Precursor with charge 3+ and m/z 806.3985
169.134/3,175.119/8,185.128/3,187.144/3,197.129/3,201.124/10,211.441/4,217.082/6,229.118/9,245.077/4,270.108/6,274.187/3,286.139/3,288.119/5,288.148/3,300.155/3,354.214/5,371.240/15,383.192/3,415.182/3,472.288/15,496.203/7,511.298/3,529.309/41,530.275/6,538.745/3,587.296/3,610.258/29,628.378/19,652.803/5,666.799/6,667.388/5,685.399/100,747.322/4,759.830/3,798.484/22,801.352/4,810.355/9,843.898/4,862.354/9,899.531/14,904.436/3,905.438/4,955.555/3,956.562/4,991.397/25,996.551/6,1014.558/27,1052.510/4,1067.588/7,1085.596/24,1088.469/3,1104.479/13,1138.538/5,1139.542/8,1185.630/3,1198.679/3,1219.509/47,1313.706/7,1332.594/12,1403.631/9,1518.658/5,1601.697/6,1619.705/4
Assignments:
685.399	y(7)+
1219.509	b(10)+
529.309	y(5)+
610.258	b(10)++
1014.558	y(10)+
991.397	b(8)+
1085.596	y(11)+
798.484	y(8)+
628.378	y(6)+
371.240	y(3)+
472.288	y(4)+
899.531	y(9)+
1104.479	b(9)+
1332.594	b(11)+
201.124	internal-ID-CO
1403.631	b(12)+
862.354	b(7)+
229.118	internal-ID
810.355	b(14)++
175.119	y(1)+
1313.706	y(13)+
496.203	b(8)++
1067.588	y(11)-H2O+
1601.697	b(14)-H2O+
996.551	y(10)-H2O+
217.082	internal-DT
530.275	b(4)+
270.108	internal-ADT-H2O
666.799	b(11)++
667.388	y(7)-H2O+
288.119	internal-ADT
1518.658	b(13)+
354.214	y(3)-NH3+
801.352	b(14)-H2O++
245.077	internal-DE
747.322	b(6)+
1619.705	b(14)+
1198.679	y(12)+
288.148	b(2)+
300.155	internal-ELG
511.298	y(5)-H2O+
169.134	internal-PV-CO
197.129	internal-PV
759.830	b(13)++
185.128	internal-IA
587.296	b(5)+
415.182	internal-DIAD
274.187	y(2)+
Proposed sequence: MRELGC[+57.0215]DEIDIADTIGVGTPVR
Confidence: confident
Could also be: none close
Theoretical neutral mass: 2416.1726 Da; Precursor mass error: +0.4 ppm; Cleavages seen: 19 of 21; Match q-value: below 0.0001; From protein: hydroxymethylglutaryl-CoA lyase (H16_A0186, Q0KF83); Location: 166-187; Observed mass: 2416.174 Da; Order not fixed by the main ion series: M1-R2, E3-L4

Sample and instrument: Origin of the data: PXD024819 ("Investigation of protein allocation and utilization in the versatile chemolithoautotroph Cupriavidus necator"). Species of origin: Cupriavidus necator H16. Conditions of this sample: strain: H16 (DSM 428); genome: GCA_000009285.2; material: whole cells; setting: chemostat steady state; medium: minimal medium, ammonium limitation (fructose carbon source); dilution rate: 0.25 per hour. Peptides were produced with trypsin as the protease. Fragmentation by HCD; spectra measured on Q Exactive HF.